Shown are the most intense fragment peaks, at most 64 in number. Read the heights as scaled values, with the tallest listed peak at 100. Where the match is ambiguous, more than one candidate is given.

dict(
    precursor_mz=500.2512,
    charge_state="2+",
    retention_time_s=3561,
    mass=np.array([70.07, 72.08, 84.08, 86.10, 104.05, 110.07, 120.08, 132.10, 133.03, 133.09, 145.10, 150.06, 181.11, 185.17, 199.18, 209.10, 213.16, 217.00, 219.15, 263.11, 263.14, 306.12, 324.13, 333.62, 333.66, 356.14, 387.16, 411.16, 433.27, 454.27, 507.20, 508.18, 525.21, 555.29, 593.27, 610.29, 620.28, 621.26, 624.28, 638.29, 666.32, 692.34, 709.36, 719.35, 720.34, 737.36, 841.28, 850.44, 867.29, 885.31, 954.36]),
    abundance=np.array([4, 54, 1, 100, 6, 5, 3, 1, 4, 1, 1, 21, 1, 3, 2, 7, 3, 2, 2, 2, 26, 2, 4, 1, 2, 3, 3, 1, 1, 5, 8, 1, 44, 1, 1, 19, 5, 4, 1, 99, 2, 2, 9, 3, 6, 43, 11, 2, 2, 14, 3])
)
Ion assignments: 150.06: y1, 263.14: y2, 209.10: b2, 324.13: b3, 411.16: b4, 525.21: b5, 263.11: b5(2+), 638.29: b6, 737.36: b7, 850.44: b8, 306.12: b3-H2O, 507.20: b5-H2O, 508.18: b5-NH3, 620.28: b6-H2O, 621.26: b6-NH3, 719.35: b7-H2O, 720.34: b7-NH3, 181.11: a2, 610.29: a6, 185.17: int. IV-CO, 213.16: int. IV, 72.08: imm. V, 86.10: imm. L/I, 104.05: imm. M, 110.07: imm. H
Candidate peptides:
* HADSNIVIM | 99%
Modifications: none | Elemental formula: C42H70N12O14S | Theoretical neutral mass: 998.4855 Da | Precursor mass error: +2.3 ppm | Explained intensity: 85% | Cleavages seen: 7 of 8 | Measured neutral mass: 998.488 Da

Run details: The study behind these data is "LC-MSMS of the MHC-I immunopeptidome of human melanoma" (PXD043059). Derived from Homo sapiens. Conditions of this sample: extract: MHC class I immunoprecipitated peptides. Data were acquired on peptides that had not been treated with a protease. Which instrument? orbitrap.